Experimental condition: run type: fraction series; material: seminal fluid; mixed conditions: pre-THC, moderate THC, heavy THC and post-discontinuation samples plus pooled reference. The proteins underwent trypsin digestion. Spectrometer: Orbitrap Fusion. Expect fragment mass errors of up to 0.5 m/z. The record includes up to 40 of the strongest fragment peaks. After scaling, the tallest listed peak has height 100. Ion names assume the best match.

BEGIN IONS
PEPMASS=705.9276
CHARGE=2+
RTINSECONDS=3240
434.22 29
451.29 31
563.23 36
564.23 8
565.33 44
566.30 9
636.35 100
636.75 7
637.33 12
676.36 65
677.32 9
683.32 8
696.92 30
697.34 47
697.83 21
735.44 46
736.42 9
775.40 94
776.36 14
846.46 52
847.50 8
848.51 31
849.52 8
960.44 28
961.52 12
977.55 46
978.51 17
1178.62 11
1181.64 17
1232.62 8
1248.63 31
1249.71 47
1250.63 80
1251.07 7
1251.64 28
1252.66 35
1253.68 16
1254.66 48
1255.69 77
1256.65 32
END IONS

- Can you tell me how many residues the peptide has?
  It has 7 residues.

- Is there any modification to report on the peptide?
  Yes, record a TMTpro tag on the N-terminus and a TMTpro tag on K7.

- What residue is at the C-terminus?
  K = lysine.

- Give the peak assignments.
  451.29 y1 +K(+304.21), 735.44 y4 +GNL, 848.51 y5 +I, 977.55 y6 +E, 434.22 b1 +(+304.21)-E, 563.23 b2 +E, 676.36 b3 +I, 960.44 b6 +GNL, 697.34 parent-H2O++, 677.32 b3 13C, 736.42 y4 13C, 849.52 y5 13C, 961.52 b6 13C, 978.51 y6 13C

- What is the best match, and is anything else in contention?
  (+304.21)-EEIGNLK(+304.21)
Probability: 0.98